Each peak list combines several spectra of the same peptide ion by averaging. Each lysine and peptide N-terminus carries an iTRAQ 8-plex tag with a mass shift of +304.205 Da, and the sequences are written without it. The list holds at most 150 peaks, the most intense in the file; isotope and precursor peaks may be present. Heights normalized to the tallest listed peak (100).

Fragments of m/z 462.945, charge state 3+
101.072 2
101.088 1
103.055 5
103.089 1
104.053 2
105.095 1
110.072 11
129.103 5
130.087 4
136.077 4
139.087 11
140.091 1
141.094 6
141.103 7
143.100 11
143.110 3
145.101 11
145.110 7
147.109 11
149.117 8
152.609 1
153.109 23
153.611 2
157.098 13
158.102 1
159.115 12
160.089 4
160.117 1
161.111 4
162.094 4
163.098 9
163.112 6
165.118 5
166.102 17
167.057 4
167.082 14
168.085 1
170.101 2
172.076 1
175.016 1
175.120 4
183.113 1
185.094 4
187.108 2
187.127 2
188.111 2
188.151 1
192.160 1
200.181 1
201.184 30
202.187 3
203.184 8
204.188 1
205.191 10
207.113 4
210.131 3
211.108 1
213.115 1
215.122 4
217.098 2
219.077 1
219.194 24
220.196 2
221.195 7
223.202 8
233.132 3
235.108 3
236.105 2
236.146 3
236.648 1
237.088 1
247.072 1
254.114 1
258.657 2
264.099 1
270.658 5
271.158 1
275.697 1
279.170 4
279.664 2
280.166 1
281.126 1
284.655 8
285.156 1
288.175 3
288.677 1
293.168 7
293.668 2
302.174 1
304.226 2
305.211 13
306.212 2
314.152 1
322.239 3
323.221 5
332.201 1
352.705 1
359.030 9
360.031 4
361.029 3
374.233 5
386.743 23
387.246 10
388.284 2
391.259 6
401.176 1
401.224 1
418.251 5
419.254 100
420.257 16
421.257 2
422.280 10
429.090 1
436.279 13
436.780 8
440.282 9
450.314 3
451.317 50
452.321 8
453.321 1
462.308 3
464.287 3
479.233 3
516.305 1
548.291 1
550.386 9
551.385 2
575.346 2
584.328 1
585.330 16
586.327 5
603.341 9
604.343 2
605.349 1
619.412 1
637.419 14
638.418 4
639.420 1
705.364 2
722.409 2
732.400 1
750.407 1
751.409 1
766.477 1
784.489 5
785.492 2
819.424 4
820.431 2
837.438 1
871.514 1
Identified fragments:
- 451.317: y1
- 550.386: y2
- 275.697: y2²⁺
- 637.419: y3
- 784.489: y4
- 871.514: y5
- 419.254: b1
- 516.305: b2
- 603.341: b3
- 750.407: b4
- 837.438: b5
- 619.412: y3-H2O
- 766.477: y4-H2O
- 585.330: b3-H2O
- 732.400: b4-H2O
- 819.424: b5-H2O
- 391.259: a1
- 575.346: a3
- 722.409: a4
- 305.211: intact tag
- 306.212: intact tag+i
- 420.257: b1+i
- 421.257: b1+2i
- 452.321: y1+i
- 453.321: y1+2i
- 551.385: y2+i
- 586.327: b3-H2O+i
- 604.343: b3+i
- 605.349: b3+2i
- 638.418: y3+i
- 639.420: y3+2i
- 751.409: b4+i
- 785.492: y4+i
- 820.431: b5-H2O+i
Candidate: NPSFSVK - very high, 99%
Modifications: only the fixed ones
Elemental formula: C49[13C]14H103N15[15N]2O17
Calculated mass: 1385.8128 Da
Cleavages seen: 6 of 6
Protein: Cysteine synthase A (cysK, P0ABK5)
Residues: 36-42
Species: Escherichia coli

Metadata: Origin (species): Escherichia coli. Peptide fragmentation: HCD.